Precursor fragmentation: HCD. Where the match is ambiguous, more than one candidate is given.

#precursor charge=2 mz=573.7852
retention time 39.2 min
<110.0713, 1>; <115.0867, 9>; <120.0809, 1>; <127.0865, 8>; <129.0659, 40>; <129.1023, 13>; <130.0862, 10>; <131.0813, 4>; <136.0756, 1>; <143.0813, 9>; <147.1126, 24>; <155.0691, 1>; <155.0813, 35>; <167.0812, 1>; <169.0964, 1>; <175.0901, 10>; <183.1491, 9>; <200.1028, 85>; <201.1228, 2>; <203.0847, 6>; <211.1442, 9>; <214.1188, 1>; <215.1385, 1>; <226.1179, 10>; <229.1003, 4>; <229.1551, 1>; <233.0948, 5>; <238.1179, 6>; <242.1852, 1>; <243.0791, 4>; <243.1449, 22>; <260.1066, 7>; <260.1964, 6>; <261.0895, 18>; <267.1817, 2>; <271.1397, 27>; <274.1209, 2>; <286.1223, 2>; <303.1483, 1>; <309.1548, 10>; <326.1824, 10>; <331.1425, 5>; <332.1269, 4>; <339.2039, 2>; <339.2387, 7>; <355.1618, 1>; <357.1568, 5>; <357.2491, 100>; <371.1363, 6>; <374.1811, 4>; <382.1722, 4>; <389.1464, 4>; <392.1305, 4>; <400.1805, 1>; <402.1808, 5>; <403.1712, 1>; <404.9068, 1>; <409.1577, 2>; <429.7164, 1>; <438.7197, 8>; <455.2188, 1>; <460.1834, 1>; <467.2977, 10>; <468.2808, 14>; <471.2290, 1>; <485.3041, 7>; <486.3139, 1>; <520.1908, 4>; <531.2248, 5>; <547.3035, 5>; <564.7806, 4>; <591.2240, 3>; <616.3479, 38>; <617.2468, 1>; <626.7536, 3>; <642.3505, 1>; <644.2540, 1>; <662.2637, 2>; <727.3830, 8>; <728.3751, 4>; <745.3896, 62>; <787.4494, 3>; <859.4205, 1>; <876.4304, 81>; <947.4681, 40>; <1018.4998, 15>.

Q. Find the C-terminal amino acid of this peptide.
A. Lysine (K).

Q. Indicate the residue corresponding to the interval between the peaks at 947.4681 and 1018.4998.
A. The observed gap, 71.0317, agrees with the residue mass of alanine (A), 71.0371.

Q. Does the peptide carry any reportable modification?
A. None to report.

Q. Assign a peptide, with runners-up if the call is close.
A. GAAAMEMQPLK (99%)

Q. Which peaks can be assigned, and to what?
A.
* 147.1126 = y1
* 260.1964 = y2
* 357.2491 = y3
* 485.3041 = y4
* 616.3479 = y5
* 745.3896 = y6
* 876.4304 = y7
* 438.7197 = y7^2+
* 947.4681 = y8
* 1018.4998 = y9
* 129.0659 = b2
* 200.1028 = b3
* 271.1397 = b4
* 402.1808 = b5
* 531.2248 = b6
* 662.2637 = b7
* 129.1023 = y1-H2O
* 130.0862 = y1-NH3
* 242.1852 = y2-H2O
* 339.2387 = y3-H2O
* 467.2977 = y4-H2O
* 468.2808 = y4-NH3
* 727.3830 = y6-H2O
* 429.7164 = y7-H2O^2+
* 644.2540 = b7-H2O
* 243.1449 = a4
* 564.7806 = parent-H2O^2+
* 115.0867 = int(AA-CO)
* 143.0813 = int(AA)
* 175.0901 = int(AM-CO)
* 183.1491 = int(PL-CO)
* 203.0847 = int(AM)
* 211.1442 = int(PL)
* 214.1188 = int(AAA)
* 226.1179 = int(QP)
* 233.0948 = int(ME-CO)
* 243.0791 = int(ME-H2O)
* 260.1066 = int(MQ)
* 261.0895 = int(ME)
* 274.1209 = int(AAM)
* 332.1269 = int(AME)
* 339.2039 = int(QPL)
* 357.1568 = int(MQP)
* 371.1363 = int(EMQ-H2O)
* 389.1464 = int(EMQ)
* 392.1305 = int(MEM)
* 520.1908 = int(MEMQ)